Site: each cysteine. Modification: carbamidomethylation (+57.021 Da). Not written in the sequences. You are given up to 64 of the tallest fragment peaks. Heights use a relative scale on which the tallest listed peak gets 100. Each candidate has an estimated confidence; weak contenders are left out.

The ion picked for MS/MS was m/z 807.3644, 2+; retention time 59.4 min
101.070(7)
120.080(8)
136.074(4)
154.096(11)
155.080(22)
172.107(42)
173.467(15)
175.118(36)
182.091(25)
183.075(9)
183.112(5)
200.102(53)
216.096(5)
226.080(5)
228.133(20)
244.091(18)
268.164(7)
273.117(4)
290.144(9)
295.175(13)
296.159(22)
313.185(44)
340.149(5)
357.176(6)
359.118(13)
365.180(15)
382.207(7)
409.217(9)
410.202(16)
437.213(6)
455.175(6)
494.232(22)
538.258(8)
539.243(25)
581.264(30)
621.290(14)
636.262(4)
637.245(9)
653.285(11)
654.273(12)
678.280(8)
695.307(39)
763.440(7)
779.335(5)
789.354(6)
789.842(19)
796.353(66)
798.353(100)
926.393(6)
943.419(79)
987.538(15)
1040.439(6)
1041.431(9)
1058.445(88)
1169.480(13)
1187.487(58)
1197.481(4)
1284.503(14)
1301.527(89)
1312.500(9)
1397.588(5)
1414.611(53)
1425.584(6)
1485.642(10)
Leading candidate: QALNEDFTNSGFDR (secure, 99%)
Mods: none; Chemical formula: C68H100N20O26; Calculated mass: 1612.7118 Da; Mass error: +1.5 ppm; Bonds covered: 13 of 13; Residues the ladder does not order: none
Interpreted peaks: 798.353 precursor-H2O^2; 1301.527 y11; 1058.445 y9; 943.419 y8; 796.353 y7; 1187.487 y10; 200.102 b2; 1414.611 y12; 313.185 b3; 172.107 a2; 695.307 y6; 175.118 y1; 581.264 y5; 182.091 b2-H2O; 539.243 b5-NH3; 494.232 y4; 296.159 b3-NH3; 228.133 LN internal; 244.091 NE internal; 410.202 b4-NH3; 1284.503 y11-NH3; 359.118 NED internal; 295.175 b3-H2O; 1169.480 y10-H2O; 654.273 b6-NH3; 653.285 b6-H2O; 1485.642 y13; 290.144 y2; 409.217 b4-H2O; 183.075 b2-NH3; 538.258 b5-H2O; 678.280 y6-NH3; 120.080 imm. F; 101.070 a1; 357.176 LNE internal; 437.213 y3; 926.393 y8-NH3; 1040.439 y9-H2O; 1397.588 y12-NH3; 216.096 TN internal; 226.080 NE-H2O internal; 273.117 y2-NH3

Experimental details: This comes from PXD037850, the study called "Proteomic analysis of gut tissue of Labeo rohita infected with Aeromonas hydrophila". The origin of the sample is Labeo rohita. Sample conditions: material: intestine tissue; treatment: vehicle (PBS injection); time: 48 hours post infection. Digestion was done with trypsin. MS2 spectra: HCD, acquired on Orbitrap Fusion.